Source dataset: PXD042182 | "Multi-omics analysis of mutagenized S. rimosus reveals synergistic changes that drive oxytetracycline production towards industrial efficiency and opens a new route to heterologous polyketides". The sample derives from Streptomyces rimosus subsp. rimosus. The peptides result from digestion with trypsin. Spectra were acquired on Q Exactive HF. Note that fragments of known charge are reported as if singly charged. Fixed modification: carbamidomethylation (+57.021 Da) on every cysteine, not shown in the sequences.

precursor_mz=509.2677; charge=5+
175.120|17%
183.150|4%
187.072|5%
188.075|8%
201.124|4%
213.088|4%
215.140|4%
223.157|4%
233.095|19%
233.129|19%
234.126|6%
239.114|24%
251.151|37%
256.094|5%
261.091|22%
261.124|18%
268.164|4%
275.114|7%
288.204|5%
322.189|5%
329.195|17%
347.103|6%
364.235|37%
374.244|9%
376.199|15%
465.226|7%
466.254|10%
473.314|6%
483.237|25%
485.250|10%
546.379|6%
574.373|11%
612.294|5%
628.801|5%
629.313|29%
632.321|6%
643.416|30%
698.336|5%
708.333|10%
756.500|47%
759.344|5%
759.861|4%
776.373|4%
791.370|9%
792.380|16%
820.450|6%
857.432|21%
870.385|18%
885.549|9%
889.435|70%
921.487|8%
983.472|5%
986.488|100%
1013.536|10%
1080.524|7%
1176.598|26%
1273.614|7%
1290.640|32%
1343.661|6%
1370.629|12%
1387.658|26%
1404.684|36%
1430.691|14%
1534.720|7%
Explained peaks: 175.120 y1, 329.195 y3, 466.254 y4, 629.313 y5, 792.380 y6, 889.435 y7, 986.488 y8, 251.151 b2, 364.235 b3, 574.373 b5, 612.294 y5-NH3, 223.157 a2, 546.379 a5, 268.164 int GLP, 698.336 int PDKDLE
Proposed peptide: LHLPIPDKDLEDGLPPYYHPGR, 90%
PTMs: none
Chemical formula: C118H176N30O33
Precursor mass error: +0.2 ppm
Matched intensity: 38%
Bonds covered: 10 of 21
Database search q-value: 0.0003
Taxon: Streptomyces rimosus
Precursor neutral mass: 2541.302 Da
Order not fixed by the main ion series: L1-H2, P4-I5, P6-L14, P20-G21